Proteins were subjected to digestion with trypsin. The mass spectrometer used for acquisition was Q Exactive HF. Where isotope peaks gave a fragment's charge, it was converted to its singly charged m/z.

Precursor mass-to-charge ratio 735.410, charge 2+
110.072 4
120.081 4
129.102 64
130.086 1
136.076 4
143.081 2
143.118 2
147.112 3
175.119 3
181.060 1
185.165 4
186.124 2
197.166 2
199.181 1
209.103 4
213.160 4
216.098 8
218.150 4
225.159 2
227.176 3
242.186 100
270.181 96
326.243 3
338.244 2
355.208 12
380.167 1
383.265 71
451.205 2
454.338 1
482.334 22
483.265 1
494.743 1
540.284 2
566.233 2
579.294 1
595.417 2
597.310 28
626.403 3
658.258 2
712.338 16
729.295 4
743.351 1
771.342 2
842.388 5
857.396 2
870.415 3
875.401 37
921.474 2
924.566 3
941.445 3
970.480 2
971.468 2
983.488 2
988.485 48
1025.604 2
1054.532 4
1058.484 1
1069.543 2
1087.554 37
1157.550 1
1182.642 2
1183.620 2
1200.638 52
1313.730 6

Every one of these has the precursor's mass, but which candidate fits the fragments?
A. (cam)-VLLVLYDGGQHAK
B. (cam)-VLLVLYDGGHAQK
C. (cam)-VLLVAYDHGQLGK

Pick A, (cam)-VLLVLYDGGQHAK. A count of matched b and y ions gives 17 for A, 15 for B and 9 for C.

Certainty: probable
Peak identities: 242.186 a2, 270.181 b2, 383.265 b3, 129.102 a1, 1200.638 y11, 988.485 y9, 875.401 y8, 1087.554 y10, 597.310 y6, 482.334 b4, 712.338 y7, 355.208 y3, 1313.730 y12, 136.076 imm(Y), 213.160 internal LV, 209.103 internal HA, 185.165 internal LV-CO, 110.072 imm(H), 218.150 y2, 326.243 internal LLV, 227.176 internal LL, 147.112 y1, 595.417 b5, 540.284 y5, 1069.543 y10-H2O, 970.480 y9-H2O, 1183.620 y11-NH3, 857.396 y8-H2O, 494.743 y9^2, 199.181 internal LL-CO, 483.265 y4, 380.167 internal GGQH, 454.338 a4, 130.086 y1-NH3